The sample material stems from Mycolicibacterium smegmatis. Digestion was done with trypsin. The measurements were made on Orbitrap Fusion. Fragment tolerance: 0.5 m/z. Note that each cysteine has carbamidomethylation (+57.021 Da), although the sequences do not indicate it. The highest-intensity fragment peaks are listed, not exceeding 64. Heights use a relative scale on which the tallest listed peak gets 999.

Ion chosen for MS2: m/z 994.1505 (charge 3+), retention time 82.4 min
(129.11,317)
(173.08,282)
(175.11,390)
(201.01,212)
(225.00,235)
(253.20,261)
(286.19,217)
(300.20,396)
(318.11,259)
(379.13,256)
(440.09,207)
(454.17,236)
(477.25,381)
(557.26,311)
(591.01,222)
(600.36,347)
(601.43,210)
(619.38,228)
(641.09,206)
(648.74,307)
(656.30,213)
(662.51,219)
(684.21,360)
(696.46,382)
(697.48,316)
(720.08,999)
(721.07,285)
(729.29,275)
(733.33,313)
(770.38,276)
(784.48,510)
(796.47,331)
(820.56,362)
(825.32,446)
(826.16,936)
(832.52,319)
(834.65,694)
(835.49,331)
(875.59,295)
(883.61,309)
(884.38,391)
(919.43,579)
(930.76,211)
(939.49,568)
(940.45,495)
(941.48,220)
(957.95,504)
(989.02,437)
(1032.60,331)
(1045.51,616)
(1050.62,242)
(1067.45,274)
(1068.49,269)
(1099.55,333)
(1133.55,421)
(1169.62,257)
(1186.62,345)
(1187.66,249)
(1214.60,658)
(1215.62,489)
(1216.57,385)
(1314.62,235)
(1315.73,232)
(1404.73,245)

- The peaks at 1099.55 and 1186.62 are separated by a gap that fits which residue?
  Observed 87.07, residue mass 87.03, matched to serine (S).

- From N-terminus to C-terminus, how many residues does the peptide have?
  Its length is 28 residues.

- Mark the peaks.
  y(1) +R	175.11
y(3) +FG	379.13
y(6) +GEM	696.46
y(9) +GSV	939.49
y(10) +Q	1067.45
y(11) +F	1214.60
y(20)(3+)	729.29
b(6)	600.36
b(8) +PV	796.47
b(10)(2+) +GV	477.25
b(11) +F	1099.55
b(12) +S	1186.62
b(13)(2+) +H	662.51
b(14)(2+) +D	720.08
b(16)(2+) +QT	834.65
b(17)(2+) +V	884.38
b(18)(2+) +F	957.95
b(12)-17	1169.62
b(12) iso1	1187.66
y(11) iso1	1215.62

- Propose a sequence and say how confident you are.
  GTIDGRPVGVFSHDQTVFQGSVGEMFGR (prob. 0.99)

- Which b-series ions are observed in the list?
  b6, b8, b10, b11, b12, b13, b14, b16, b17 and b18.

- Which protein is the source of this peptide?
  Propionyl-CoA carboxylase beta chain (MSMEG_6391, A0R616), residues 79 to 106.